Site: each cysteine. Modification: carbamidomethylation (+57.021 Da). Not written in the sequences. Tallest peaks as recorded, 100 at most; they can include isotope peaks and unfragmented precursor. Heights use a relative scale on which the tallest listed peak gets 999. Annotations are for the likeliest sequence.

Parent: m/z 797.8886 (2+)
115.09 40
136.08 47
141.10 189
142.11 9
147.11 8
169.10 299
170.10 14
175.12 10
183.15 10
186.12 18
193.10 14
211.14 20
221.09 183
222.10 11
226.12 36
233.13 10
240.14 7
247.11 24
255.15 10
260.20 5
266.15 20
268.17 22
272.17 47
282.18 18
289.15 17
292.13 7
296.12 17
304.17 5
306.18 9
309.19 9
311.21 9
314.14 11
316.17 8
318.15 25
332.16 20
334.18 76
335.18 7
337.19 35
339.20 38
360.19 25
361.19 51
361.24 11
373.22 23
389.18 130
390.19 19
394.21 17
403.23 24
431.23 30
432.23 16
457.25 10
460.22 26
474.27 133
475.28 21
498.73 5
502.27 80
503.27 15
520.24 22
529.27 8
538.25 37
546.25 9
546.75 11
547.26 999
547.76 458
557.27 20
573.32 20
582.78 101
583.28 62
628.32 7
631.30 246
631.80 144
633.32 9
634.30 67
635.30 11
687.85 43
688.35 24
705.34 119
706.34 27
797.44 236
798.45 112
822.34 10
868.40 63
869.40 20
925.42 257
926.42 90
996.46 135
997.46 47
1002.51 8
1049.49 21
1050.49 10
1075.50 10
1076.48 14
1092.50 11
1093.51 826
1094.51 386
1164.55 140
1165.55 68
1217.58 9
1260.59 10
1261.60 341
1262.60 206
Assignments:
* 136.08 = immonium Y
* 141.10 = PA-CO internal
* 142.11 = PA-CO internal M+1
* 169.10 = PA internal
* 170.10 = PA internal M+1
* 175.12 = y1
* 183.15 = LP-CO internal
* 193.10 = a2
* 211.14 = LP internal
* 221.09 = b2
* 222.10 = b2 M+1
* 226.12 = PAG internal
* 240.14 = APA internal
* 255.15 = y2-NH3
* 266.15 = PAP internal
* 268.17 = GLP internal
* 272.17 = y2
* 282.18 = LPA internal
* 292.13 = AGY internal
* 306.18 = a3
* 316.17 = b3-H2O
* 334.18 = b3
* 335.18 = b3 M+1
* 337.19 = PAPA internal
* 339.20 = GLPA internal
* 373.22 = y3
* 389.18 = PAGY internal
* 390.19 = PAGY internal M+1
* 394.21 = PAPAG internal
* 403.23 = a4
* 431.23 = b4
* 432.23 = b4 M+1
* 457.25 = y4-NH3
* 460.22 = PAGYA internal
* 474.27 = y4
* 475.28 = y4 M+1
* 498.73 = y9++
* 502.27 = b5
* 503.27 = b5 M+1
* 538.25 = y10-H2O++
* 547.26 = y10++
* 547.76 = y10++ M+1
* 557.27 = PAPAGY internal
* 582.78 = y11++
* 583.28 = y11++ M+1
* 631.30 = y12++
* 631.80 = y12++ M+1
* 634.30 = y5
* 635.30 = y5 M+1
* 687.85 = y13++
* 688.35 = y13++ M+1
* 705.34 = y6
* 706.34 = y6 M+1
* 868.40 = y7
* 869.40 = y7 M+1
* 925.42 = y8
* 926.42 = y8 M+1
* 996.46 = y9
* 997.46 = y9 M+1
* 1075.50 = y10-H2O
* 1076.48 = y10-NH3
* 1093.51 = y10
* 1094.51 = y10 M+1
* 1164.55 = y11
* 1165.55 = y11 M+1
* 1261.60 = y12
* 1262.60 = y12 M+1
First choice: YGLPAPAGYACTTPR
Estimated confidence: 0.99
Theoretical neutral mass: 1593.7610 Da
Intensity explained: 89%
Cleavages seen: 13 of 14
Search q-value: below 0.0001
Protein match: Succinate--CoA ligase [ADP-forming] subunit beta (sucC, Q7N6V5)
Protein's organism: Photorhabdus laumondii
Observed mass: 1593.763 Da

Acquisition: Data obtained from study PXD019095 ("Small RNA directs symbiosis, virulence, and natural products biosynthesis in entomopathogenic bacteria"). The specimen is from Photorhabdus laumondii. Protein digestion was performed with trypsin. Which instrument? Q Exactive.